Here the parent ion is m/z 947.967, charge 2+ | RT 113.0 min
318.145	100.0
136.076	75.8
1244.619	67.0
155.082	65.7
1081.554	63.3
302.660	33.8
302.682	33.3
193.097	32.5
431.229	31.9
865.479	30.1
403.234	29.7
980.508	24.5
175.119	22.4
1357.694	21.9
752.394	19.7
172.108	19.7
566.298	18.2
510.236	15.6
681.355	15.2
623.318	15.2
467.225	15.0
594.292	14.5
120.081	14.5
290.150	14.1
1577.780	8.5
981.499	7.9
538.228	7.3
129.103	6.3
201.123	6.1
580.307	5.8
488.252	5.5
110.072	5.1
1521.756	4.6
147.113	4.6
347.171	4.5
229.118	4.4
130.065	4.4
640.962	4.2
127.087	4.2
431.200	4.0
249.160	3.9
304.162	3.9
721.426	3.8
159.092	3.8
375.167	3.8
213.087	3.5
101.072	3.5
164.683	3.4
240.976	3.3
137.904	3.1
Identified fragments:
ion	m/z
internal PG-CO	127.087
imm(Y)	136.076
internal PG	155.082
y1	175.119
a2	193.097
internal N[Deamidated]L-CO	201.123
internal N[Deamidated]L	229.118
a3	290.150
y2	304.162
b3	318.145
a4	347.171
b4	375.167
internal PGYL	431.229
y3	467.225
a5	510.236
b5	538.228
y4	580.307
internal PGYLY	594.292
y5	681.355
y6	752.394
y7	865.479
y8	980.508
y9	1081.554
y10	1244.619
y11	1357.694
y13	1577.780
Candidate peptides:
#1 GYPGYLYTN[Deamidated]LATLYER (98%)
Formula: C89H127N19O27 | Calculated mass: 1893.9149 Da | Share of listed intensity explained: 74% | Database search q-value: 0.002 | Neutral mass: 1893.919 Da | Order taken from the database: G1-P3

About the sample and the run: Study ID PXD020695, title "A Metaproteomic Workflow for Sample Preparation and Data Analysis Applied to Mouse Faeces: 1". Proteins were subjected to digestion with trypsin. Fragmentation was carried out by HCD, with Q Exactive HF as the instrument.